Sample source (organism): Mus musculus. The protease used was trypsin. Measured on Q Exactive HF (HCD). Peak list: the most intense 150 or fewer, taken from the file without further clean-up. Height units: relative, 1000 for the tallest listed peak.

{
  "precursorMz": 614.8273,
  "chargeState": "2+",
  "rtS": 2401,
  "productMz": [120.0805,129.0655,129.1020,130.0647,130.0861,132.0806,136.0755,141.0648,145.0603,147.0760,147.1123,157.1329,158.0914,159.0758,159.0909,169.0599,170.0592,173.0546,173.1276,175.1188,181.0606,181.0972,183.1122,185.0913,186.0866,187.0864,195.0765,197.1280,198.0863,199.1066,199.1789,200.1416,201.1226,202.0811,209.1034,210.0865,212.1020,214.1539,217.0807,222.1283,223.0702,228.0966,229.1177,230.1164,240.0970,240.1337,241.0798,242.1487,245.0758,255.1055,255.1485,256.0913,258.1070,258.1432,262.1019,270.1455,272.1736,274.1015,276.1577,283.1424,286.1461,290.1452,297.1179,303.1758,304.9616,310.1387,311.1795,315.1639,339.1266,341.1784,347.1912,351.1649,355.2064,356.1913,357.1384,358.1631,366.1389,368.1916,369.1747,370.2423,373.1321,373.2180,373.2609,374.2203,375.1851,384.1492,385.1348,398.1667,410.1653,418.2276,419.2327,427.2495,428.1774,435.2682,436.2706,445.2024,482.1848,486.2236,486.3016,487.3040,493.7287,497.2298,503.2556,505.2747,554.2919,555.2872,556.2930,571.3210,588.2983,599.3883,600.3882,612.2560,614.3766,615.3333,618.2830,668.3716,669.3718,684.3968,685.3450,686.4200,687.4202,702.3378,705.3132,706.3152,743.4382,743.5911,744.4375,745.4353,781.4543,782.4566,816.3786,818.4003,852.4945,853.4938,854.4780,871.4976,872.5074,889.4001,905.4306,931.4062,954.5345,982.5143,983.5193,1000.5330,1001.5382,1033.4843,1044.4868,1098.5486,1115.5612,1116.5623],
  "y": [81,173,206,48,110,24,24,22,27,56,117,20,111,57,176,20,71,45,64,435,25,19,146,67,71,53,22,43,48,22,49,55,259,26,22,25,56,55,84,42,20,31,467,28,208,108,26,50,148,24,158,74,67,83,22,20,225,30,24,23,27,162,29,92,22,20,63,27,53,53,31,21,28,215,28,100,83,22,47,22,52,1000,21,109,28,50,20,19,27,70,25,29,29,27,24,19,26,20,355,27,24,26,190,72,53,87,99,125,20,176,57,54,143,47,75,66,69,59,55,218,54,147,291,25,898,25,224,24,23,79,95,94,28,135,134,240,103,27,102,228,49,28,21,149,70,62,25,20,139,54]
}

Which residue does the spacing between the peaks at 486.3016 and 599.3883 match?
They sit 113.0867 apart, and that matches leucine or isoleucine (L/I) (residue mass 113.0841).

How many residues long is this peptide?
It has 11 residues.

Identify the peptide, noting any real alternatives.
LDEQGSIIPTR
Confidence: 99%
Next best: none

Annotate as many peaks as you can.
- 175.12: y1
- 373.22: y3
- 486.30: y4
- 599.39: y5
- 686.42: y6
- 743.44: y7
- 871.50: y8
- 1000.53: y9
- 1115.56: y10
- 229.12: b2
- 358.16: b3
- 486.22: b4
- 158.09: y1-NH3
- 355.21: y3-H2O
- 356.19: y3-NH3
- 853.49: y8-H2O
- 854.48: y8-NH3
- 427.25: y8-H2O^2
- 1098.55: y10-NH3
- 612.26: b6-H2O
- 201.12: a2
- 145.06: GS internal
- 181.10: PT-H2O internal
- 186.09: QG internal
- 199.11: PT internal
- 217.08: DE-CO internal
- 240.10: EQ-H2O internal
- 240.13: GSI-H2O internal
- 245.08: DE internal
- 258.11: EQ internal
- 258.14: GSI internal
- 373.13: DEQ internal
- 374.22: y3 M+1
- 487.30: y4 M+1
- 600.39: y5 M+1
- 687.42: y6 M+1
- 744.44: y7 M+1
- 745.44: y7 M+2
- 872.51: y8 M+1
- 1001.54: y9 M+1
- 1116.56: y10 M+1
Likely interfering peptide: WIDNPTVDDR [z=2] - y2 290.15, y6 702.34, y7 816.38, y8 931.41, y9 1044.49